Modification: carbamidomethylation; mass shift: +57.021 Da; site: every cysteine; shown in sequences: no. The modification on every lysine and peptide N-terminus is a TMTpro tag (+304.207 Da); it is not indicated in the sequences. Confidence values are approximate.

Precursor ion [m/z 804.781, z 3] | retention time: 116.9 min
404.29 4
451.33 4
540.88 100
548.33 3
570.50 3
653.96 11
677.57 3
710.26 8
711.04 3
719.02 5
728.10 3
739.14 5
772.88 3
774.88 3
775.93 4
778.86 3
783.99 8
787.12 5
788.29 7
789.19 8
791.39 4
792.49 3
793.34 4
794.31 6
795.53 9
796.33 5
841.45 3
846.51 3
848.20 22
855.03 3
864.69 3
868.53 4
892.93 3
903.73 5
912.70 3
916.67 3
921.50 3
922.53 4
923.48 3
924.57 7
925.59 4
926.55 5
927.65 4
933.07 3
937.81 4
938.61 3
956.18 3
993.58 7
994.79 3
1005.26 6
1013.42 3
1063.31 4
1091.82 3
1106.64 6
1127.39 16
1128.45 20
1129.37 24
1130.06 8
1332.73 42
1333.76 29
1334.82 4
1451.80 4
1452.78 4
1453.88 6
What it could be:
  VEKDPELGFSISGGVGGR	near certain, 99%
Theoretical neutral mass: 2411.3306 Da; Intensity explained: 43%; Backbone bonds with an ion: 7 of 17; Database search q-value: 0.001; Neutral mass: 2411.321 Da; Stretches of unproven order: E2-D4, P5-E6, G8-F9, S10-I11, G13-R18
Peak labels: b4++ at 540.88; y14 at 1332.73; y14 isotope at 1333.76; b6++ at 653.96; y9 at 789.19; y11 at 993.58; y12 at 1106.64; y17++ at 1005.26; b1 at 404.29; b12++ at 956.18; b11++ at 912.70

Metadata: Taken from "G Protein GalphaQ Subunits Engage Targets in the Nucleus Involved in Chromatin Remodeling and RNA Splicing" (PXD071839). The biological source of the sample is Homo sapiens. Sample conditions: strain: HEK293A; material: cells; extract: streptavidin pulldown of biotinylated proteins; multiplexed conditions: Galphaq(Q209L)-TurboID, Galphaq(wild type)-TurboID, TurboID-CaaX control. The digestion used trypsin. Precursors were fragmented using CID; instrument: Orbitrap Fusion. MS2 resolution: low (0.5 m/z tolerance).